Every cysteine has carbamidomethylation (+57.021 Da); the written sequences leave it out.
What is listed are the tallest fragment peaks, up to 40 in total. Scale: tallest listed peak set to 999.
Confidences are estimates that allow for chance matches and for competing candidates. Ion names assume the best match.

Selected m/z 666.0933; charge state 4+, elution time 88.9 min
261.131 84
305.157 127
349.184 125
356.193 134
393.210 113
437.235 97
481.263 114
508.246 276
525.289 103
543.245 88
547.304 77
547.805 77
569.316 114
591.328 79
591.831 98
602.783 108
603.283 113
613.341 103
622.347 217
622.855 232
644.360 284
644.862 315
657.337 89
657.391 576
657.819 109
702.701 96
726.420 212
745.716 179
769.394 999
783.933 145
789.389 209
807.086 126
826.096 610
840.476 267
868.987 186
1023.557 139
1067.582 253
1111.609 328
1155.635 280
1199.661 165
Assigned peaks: y17 3+ at 702.701; y18 3+ at 745.716; y19 3+ at 769.394; y20 3+ at 807.086; y21 3+ at 826.096; b4 at 356.193; y10-NH3 2+ at 644.360; y10-NH3 2+ isotope at 644.862
Proposed peptides:
  NAGLAEVDPDLFDIIEKEKNRQF: 90%
Modifications: none; Precursor error: -0.2 ppm; Intensity explained: 34%; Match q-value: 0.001; Protein match: Serine hydroxymethyltransferase (shmt, Q8W4V3); Residues: 58-80; Stretches of unproven order: N1-A2, V7-F23

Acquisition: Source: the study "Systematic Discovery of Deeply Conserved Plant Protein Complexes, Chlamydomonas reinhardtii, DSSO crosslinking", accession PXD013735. The sample analysed here came from Chlamydomonas reinhardtii. Recorded for this sample: run type: fraction series; strain: UTEX 90; material: whole-cell native extract; treatment: DSSO crosslinking (0.5 mM, 1 hour); extract: size exclusion chromatography fraction of native extract; fraction: SEC fraction 14. Proteolysis was carried out with chymotrypsin. Tandem mass spectra were obtained on Orbitrap Fusion Lumos by means of CID fragmentation.